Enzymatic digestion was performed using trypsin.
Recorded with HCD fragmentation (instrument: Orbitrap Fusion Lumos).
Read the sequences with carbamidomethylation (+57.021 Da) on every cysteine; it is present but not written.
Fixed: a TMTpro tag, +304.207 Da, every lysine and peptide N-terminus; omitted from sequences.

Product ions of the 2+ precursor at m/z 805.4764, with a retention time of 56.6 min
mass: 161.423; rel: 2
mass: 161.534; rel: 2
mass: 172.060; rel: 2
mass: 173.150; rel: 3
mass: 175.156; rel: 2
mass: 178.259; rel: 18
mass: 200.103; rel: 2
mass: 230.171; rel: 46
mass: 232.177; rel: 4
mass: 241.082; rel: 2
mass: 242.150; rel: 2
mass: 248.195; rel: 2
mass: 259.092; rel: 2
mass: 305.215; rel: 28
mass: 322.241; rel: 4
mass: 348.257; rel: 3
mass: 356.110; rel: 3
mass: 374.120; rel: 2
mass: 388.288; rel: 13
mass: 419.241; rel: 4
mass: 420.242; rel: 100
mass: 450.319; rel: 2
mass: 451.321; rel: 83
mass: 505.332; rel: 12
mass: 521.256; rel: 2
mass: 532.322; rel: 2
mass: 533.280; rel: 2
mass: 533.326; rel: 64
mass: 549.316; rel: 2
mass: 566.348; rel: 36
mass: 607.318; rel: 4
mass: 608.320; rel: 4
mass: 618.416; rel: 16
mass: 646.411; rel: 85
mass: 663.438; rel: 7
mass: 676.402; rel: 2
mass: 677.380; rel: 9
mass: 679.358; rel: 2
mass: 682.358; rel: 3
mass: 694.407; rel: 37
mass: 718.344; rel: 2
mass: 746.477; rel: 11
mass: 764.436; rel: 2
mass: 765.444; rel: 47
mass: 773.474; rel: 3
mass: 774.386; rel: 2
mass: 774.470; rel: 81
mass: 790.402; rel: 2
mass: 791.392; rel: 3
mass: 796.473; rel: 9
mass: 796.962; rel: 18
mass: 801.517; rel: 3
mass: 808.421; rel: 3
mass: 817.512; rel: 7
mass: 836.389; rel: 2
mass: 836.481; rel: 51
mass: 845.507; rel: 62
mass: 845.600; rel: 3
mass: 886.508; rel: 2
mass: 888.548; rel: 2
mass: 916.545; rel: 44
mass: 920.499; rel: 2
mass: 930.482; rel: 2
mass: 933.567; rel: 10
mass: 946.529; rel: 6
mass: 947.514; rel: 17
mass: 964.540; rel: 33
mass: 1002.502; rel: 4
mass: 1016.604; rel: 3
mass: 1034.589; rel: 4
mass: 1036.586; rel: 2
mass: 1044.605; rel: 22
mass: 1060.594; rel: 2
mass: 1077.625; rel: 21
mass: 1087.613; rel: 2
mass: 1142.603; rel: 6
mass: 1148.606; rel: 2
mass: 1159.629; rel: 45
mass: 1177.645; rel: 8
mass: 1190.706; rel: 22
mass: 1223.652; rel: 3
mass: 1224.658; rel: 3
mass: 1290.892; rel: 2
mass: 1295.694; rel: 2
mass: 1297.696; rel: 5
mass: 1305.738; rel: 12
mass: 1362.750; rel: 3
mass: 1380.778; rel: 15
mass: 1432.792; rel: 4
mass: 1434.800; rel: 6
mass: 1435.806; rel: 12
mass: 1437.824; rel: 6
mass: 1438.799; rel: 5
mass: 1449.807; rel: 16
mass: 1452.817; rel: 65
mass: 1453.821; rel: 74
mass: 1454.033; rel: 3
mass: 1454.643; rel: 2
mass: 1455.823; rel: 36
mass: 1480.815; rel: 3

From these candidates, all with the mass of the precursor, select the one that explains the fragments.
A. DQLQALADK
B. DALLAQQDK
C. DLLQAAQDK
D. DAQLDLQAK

It is C, DLLQAAQDK.

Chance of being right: 99%
Interpreted peaks: b1 = 420.242, b3 = 646.411, y1 = 451.321, b4 = 774.470, b2 = 533.326, b5 = 845.507, y5 = 836.481, y4 = 765.444, b8 = 1159.629, b6 = 916.545, y3 = 694.407, y2 = 566.348, y6 = 964.540, intact tag = 305.215, b7 = 1044.605, y8 = 1190.706, y7 = 1077.625, parent-NH3^2+ = 796.962, y6-NH3 = 947.514, a3 = 618.416, a2 = 505.332, a4 = 746.477, y3-NH3 = 677.380, parent-H2O^2+ = 796.473, a5 = 817.512, y6-H2O = 946.529, b8-NH3 = 1142.603, a7 = 1016.604, QA internal = 200.103, LQ internal = 242.150, a6 = 888.548, y7-NH3 = 1060.594, y3-H2O = 676.402, y2-NH3 = 549.316